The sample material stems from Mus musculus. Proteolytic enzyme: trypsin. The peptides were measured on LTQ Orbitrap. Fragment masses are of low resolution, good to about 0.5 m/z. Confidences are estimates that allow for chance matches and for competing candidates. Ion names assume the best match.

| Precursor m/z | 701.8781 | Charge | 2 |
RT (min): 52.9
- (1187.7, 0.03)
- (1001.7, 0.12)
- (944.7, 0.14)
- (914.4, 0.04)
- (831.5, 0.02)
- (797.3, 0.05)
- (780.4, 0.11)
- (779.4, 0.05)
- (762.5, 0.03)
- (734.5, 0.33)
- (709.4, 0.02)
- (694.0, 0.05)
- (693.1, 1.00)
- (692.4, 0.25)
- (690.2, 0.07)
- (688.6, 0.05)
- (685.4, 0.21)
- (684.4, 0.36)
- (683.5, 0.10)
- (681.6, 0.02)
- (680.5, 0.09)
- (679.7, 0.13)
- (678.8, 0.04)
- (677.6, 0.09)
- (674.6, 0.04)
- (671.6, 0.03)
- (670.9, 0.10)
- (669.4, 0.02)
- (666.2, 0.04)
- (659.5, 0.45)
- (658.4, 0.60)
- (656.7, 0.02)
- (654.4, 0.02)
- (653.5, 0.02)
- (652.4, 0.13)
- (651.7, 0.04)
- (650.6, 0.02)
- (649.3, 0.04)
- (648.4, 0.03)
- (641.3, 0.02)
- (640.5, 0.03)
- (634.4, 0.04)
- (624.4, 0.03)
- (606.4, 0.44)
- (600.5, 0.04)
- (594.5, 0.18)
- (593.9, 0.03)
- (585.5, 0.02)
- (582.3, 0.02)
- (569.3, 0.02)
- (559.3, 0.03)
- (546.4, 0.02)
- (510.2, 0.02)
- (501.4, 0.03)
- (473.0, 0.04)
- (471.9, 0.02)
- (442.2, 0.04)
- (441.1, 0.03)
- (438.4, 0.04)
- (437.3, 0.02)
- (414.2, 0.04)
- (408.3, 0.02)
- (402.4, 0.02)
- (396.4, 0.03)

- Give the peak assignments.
  408.3 [y3], 606.4 [y5], 677.6 [y6], 734.5 [y7], 944.7 [y9], 1001.7 [y10], 1187.7 [y11], 594.5 [y11^2], 402.4 [b3], 669.4 [b6], 797.3 [b8], 441.1 [b4-18], 442.2 [b4-17], 652.4 [b6-17], 709.4 [b7-17], 779.4 [b8-18], 780.4 [b8-17], 693.1 [precursor-18^2], 653.5 [b6-17+i]

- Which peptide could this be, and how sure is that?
  QSWGPLGAPTQVR(+6) (0.99)

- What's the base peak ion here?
  The m/z 693.1 peak is precursor-18^2, meaning the whole peptide after loss of water.

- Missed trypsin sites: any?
  Zero missed sites.

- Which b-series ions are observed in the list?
  b3, b6 and b8.

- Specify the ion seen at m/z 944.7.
  The peak at m/z 944.7 is the ion y9, which here means the last 9 residues (PLGAPTQVR), charge 1+.